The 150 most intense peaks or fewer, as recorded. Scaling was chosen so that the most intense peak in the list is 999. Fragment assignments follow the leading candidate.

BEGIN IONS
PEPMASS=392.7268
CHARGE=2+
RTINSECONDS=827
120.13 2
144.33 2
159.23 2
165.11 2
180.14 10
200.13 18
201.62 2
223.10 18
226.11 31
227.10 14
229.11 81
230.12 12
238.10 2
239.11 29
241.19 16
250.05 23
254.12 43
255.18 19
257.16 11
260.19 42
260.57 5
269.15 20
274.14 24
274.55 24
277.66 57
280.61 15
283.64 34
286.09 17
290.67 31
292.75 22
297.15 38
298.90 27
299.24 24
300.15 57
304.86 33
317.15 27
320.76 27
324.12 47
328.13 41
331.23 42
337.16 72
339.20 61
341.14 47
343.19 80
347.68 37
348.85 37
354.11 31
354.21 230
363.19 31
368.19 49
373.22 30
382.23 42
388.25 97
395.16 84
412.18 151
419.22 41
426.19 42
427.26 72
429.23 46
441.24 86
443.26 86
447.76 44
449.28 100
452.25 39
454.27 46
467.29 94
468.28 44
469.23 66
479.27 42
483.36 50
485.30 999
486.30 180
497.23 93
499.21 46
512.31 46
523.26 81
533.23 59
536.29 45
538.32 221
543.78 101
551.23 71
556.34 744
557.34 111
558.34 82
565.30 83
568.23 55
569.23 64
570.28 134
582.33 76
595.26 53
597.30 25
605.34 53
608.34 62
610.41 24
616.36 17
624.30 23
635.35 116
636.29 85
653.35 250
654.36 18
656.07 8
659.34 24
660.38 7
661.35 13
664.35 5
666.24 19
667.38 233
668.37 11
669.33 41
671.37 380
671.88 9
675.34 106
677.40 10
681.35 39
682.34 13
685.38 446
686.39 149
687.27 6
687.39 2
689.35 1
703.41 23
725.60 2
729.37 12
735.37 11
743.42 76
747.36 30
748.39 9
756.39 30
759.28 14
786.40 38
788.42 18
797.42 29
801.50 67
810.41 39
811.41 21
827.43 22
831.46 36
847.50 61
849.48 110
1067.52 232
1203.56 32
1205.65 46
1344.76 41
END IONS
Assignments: 485.30 is y5 | 556.34 is y6 | 685.38 is y7 | 653.35 is b7 | 667.38 is y7-H2O | 354.21 is internal PGAK | 486.30 is y5+i | 686.39 is y7+i | 635.35 is b7-H2O | 557.34 is y6+i | 388.25 is y4 | 558.34 is y6+2i | 229.11 is b2 | 343.19 is y7(2+) | 300.15 is b3 | 468.28 is y5-NH3 | 260.19 is y2 | 331.23 is y3 | 297.15 is internal APGA | 226.11 is internal APG | 654.36 is b7+i | 230.12 is b2+i | 668.37 is y7-H2O+i | 687.39 is y7+2i
Proposed sequence: VEAPGAKL (confidence 0.99)
Modifications: none
Formula: C35H61N9O11
Theoretical neutral mass: 783.4491 Da
Mass error: -12.7 ppm
Protein's organism: Homo sapiens
Precursor neutral mass: 783.439 Da
Residues the ladder does not order: none

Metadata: organism=Homo sapiens. Sample conditions: material: pleural effusion cells; clinical group: epithelioid malignant pleural mesothelioma; extract: HLA class I peptides (W6/32 immunoprecipitation). Digestion: none; peptides measured without protease treatment. Analysis was carried out on Bruker Daltonics timsTOF series.